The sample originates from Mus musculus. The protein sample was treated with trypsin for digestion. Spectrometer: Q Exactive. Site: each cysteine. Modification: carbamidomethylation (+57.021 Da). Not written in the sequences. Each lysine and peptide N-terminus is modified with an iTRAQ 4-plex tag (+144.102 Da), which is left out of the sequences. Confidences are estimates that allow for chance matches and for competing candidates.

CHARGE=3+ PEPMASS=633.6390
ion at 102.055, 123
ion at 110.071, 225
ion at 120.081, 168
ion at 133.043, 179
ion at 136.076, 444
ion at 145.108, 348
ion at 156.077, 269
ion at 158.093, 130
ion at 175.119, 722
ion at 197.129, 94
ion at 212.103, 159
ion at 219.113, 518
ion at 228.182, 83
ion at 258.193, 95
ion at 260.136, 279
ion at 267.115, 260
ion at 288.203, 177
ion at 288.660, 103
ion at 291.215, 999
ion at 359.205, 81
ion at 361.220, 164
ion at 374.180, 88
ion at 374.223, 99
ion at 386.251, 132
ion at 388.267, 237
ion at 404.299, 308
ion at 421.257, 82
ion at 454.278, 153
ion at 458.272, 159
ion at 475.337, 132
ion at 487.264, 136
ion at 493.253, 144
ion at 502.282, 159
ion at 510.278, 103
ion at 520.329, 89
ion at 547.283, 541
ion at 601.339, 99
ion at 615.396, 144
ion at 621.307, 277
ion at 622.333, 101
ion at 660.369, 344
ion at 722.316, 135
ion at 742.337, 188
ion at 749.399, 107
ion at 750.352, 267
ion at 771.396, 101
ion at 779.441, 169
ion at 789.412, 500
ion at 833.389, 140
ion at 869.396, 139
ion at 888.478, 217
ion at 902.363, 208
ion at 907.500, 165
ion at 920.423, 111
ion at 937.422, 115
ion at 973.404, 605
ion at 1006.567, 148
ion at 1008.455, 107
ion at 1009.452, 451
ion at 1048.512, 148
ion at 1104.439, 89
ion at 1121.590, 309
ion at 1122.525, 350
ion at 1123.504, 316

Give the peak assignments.
175.119 = y1 +R, 361.220 = y3 +SV, 547.283 = y5 +GE, 660.369 = y6 +I, 789.412 = y7 +E, 888.478 = y8 +V, 1048.512 = y9 +C, 493.253 = b3 +FSN, 621.307 = b4 +Q, 750.352 = b5 +E, 158.093 = y1-NH3, 771.396 = y7-H2O, 833.389 = b6-H2O, 102.055 = imm E, 120.081 = imm F, 133.043 = imm C(cam), 145.108 = cleaved tag

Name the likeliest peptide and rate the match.
FSNQETCVEIGESVR
Certainty: very strong, 99%

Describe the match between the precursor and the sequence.
The error is -0.5 ppm, given a calculated m/z of 633.6393.

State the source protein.
Ribose-phosphate pyrophosphokinase 1 (Prps1, Q9D7G0), residues 35 to 49; number of other genes with the same peptide: 2.

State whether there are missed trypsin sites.
Missed sites: 0.